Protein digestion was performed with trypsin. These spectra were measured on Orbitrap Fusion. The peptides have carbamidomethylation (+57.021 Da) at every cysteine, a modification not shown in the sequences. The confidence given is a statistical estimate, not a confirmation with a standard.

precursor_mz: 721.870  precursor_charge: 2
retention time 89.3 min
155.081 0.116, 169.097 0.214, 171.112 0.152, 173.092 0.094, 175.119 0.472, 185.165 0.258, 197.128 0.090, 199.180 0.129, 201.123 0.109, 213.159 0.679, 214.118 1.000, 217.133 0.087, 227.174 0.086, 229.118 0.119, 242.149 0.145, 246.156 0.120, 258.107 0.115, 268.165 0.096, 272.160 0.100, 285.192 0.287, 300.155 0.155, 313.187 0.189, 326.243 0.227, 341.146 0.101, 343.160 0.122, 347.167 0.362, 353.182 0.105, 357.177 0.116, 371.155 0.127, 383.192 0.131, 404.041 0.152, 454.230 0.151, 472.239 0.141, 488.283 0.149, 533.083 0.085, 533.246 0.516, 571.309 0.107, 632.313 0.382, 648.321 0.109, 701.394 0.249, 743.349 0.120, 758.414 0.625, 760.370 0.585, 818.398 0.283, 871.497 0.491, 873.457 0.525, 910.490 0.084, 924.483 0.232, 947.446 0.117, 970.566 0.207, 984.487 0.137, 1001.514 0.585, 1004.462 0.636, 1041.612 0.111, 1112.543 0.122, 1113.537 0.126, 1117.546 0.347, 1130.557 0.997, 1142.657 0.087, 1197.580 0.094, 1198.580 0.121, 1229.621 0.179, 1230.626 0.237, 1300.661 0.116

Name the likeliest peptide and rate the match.
AAAVEQLQVWGDR
Confidence: 99%

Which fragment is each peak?
* 171.112 = internal AV
* 175.119 = y1
* 201.123 = internal VE-28
* 214.118 = b3
* 229.118 = internal VE
* 242.149 = internal QL
* 258.107 = internal EQ
* 285.192 = a4
* 300.155 = internal AVE
* 313.187 = b4
* 347.167 = y3
* 357.177 = internal VEQ
* 533.246 = y4
* 632.313 = y5
* 743.349 = y6-17
* 760.370 = y6
* 873.457 = y7
* 910.490 = b9
* 984.487 = y8-17
* 1001.514 = y8
* 1112.543 = y9-18
* 1113.537 = y9-17
* 1130.557 = y9
* 1229.621 = y10
* 1300.661 = y11
Looks chimeric with: VLILGEGTGDIEAR, charge 2, m/z 721.90; its peaks: b2 213.159, y2 246.156, b3 326.243, y4 488.283, y8 818.398, y9 947.446, y10 1004.462, y11 1117.546, y12 1230.626